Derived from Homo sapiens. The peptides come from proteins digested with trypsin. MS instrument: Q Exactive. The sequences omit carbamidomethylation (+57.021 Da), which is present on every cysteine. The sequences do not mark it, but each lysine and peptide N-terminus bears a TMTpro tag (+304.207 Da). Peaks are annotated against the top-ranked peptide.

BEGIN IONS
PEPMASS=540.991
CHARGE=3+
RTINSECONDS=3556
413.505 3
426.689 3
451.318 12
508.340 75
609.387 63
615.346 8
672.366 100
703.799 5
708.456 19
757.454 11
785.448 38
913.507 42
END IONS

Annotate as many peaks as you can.
451.318 is y1; 508.340 is y2; 609.387 is y3; 708.456 is y4; 615.346 is b2; 672.366 is b3; 785.448 is b4; 913.507 is b5; 757.454 is a4

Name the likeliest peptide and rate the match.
{"FYGLQVTGK": "99%"}

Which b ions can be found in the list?
b2, b3, b4 and b5.